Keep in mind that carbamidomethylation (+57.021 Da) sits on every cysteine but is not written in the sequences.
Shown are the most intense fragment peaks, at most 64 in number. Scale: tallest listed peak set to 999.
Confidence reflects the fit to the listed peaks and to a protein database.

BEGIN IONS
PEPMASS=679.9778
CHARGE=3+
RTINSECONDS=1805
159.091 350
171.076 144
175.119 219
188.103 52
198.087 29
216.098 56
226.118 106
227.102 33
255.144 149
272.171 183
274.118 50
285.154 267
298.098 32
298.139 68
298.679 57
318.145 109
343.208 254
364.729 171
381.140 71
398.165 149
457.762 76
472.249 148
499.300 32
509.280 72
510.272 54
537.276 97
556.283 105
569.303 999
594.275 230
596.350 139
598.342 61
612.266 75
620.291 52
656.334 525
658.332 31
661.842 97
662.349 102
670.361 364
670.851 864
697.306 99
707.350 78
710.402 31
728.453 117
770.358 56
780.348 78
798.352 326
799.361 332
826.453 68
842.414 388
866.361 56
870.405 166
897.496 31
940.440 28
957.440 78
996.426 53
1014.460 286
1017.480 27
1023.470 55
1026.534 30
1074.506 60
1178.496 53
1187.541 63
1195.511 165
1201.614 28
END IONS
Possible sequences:
1. GAASLHCTPQGDWSPEAPR as its M+1 isotope (90%)
Modifications: only the fixed ones; Monoisotopic mass: 2035.9170 Da; Explained intensity: 60%; Backbone bonds with an ion: 12 of 18; Precursor neutral mass: 2036.912 Da (M+1 peak)
What each peak is: imm W = 159.09, y1 = 175.12, int PQ = 226.12, int PE = 227.10, y2-17 = 255.14, y2 = 272.17, int WS = 274.12, y5^2 = 285.15, int HC = 298.10, int PEA = 298.14, y3 = 343.21, int PQGD = 398.17, y4 = 472.25, a6 = 509.28, b6 = 537.28, y5 = 569.30, y11^2 = 620.29, y6 = 656.33, b7 = 697.31, a8 = 770.36, b8-18 = 780.35, b8 = 798.35, b8+i = 799.36, y7 = 842.41, y8 = 957.44, y9 = 1014.46, b10 = 1023.47, b12-17 = 1178.50, b12 = 1195.51

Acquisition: Sample: Homo sapiens. Experimental condition: material: urine; method: MStern blot, Q Exactive, 75 min gradient, DDA. The digesting enzyme was trypsin. Note that fragmentation was by HCD.